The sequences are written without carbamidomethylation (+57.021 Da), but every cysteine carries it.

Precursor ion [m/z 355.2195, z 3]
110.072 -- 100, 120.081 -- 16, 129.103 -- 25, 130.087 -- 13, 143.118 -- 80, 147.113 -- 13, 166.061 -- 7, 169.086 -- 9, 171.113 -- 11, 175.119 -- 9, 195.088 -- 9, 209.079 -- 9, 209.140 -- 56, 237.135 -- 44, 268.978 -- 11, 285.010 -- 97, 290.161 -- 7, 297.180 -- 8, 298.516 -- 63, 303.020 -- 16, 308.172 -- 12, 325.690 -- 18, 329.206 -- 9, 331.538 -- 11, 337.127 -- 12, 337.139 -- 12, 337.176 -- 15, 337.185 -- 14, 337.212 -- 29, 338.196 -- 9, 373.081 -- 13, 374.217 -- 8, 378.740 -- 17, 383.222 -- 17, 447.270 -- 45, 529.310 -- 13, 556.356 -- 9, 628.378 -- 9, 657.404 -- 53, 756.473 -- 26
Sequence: AVHVTVRGPK
Conf.: 0.99
Runners-up: none found
Molecular formula: C47H82N16O12; Calculated monoisotopic mass: 1062.6298 Da; Explained intensity: 62%; Bonds covered: 6 of 9; Specificity: one end was not made by the enzyme
Labelled peaks:
110.072 Imm-H
129.103 y1-H2O
130.087 y1-NH3
143.118 a2
147.113 y1
171.113 b2
209.140 int VH-CO
237.135 int VH
290.161 b3-H2O
298.516 y8^3
308.172 b3
329.206 y6^2
331.538 y9^3
378.740 y7^2
447.270 y8^2
556.356 y5
657.404 y6
756.473 y7

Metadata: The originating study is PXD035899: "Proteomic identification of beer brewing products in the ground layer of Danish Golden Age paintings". Palaeoproteomic analysis of the ground layer of canvas paintings from the Danish Golden Age, to identify the protein-based materials used. Samples from ten paintings were digested and measured by LC-MS/MS alongside laboratory blanks, and the data were also processed with a metabolomics workflow. The sample: material: painting ground layer (canvas). Digested with trypsin. Recorded with HCD fragmentation (instrument: Q Exactive HF).